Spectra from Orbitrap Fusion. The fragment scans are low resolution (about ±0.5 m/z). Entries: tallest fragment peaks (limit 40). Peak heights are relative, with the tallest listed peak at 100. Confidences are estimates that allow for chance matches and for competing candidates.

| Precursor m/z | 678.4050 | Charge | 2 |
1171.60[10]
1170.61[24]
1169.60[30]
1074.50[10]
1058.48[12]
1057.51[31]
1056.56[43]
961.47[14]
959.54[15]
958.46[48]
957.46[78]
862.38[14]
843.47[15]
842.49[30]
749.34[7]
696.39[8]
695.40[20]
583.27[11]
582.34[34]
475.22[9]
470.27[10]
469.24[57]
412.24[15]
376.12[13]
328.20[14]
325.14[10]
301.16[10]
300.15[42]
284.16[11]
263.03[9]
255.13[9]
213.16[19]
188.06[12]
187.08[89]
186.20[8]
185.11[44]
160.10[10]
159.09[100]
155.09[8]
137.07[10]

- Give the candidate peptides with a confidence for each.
  SVLVDFLIGSGLK[Label:13C(6)15N(2)]
Est. probability: 99%

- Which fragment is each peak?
  155.09: y1
325.14: y3
412.24: y4
469.24: y5
582.34: y6
695.40: y7
842.49: y8
957.46: y9
1056.56: y10
1169.60: y11
187.08: b2
300.15: b3
137.07: y1-H2O
159.09: a2
470.27: y5 M+1
583.27: y6 M+1
696.39: y7 M+1
843.47: y8 M+1
958.46: y9 M+1
1057.51: y10 M+1
1170.61: y11 M+1

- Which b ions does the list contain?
  b2 and b3.

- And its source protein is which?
  Inositol-3-phosphate synthase 1 (ISYNA1, Q9NPH2), residues 313 to 325.